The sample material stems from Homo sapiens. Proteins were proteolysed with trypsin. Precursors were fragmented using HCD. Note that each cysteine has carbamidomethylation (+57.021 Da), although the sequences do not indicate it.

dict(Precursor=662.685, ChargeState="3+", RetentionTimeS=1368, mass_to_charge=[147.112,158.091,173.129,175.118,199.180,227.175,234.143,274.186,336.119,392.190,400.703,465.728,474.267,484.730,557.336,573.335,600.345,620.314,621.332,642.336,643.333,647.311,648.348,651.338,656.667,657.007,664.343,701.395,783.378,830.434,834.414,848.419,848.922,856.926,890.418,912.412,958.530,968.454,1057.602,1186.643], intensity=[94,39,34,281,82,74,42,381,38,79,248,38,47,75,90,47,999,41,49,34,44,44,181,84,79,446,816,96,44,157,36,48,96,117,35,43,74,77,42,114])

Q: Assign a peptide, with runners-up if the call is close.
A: [Carbamyl]-TRDRLDEVKEQVAEVR (99%)

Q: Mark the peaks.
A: 175.118 y1 | 274.186 y2 | 474.267 y4 | 573.335 y5 | 701.395 y6 | 830.434 y7 | 958.530 y8 | 1057.602 y9 | 1186.643 y10 | 651.338 y11++ | 400.703 b6++ | 643.333 b10++ | 856.926 b14++ | 158.091 y1-NH3 | 642.336 y11-H2O++ | 783.378 b6-NH3 | 392.190 b6-NH3++ | 912.412 b7-NH3 | 848.419 b14-NH3++ | 657.007 parent-NH3+++ | 848.922 b14-NH3++ iso1

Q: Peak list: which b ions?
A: b6, b10 and b14.